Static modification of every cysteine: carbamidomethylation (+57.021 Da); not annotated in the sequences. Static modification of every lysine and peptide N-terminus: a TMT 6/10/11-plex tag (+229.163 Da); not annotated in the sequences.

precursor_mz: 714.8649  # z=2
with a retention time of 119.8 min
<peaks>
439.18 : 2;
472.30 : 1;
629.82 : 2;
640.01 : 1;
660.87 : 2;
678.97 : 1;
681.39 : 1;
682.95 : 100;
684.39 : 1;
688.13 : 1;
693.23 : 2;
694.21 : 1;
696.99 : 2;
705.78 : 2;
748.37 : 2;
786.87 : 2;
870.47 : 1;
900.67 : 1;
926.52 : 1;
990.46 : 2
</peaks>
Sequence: LEM[Oxidation]EIETYR (prob. 90%)
Protein's organism: Mus musculus
Order not fixed by the main ion series: L1-E4, I5-E6, T7-R9
Assigned peaks:
439.18 y3
705.78 precursor-H2O^2
748.37 b4
990.46 b6

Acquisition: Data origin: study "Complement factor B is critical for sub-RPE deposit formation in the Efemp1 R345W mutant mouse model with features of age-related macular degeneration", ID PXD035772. Origin (species): Mus musculus. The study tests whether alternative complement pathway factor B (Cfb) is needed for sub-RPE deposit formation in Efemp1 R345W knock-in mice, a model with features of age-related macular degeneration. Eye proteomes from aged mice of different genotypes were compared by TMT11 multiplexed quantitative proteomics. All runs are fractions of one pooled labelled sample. Cleaved with trypsin. Setup: Orbitrap Fusion Lumos, CID. Fragment m/z values are accurate only to about 0.5.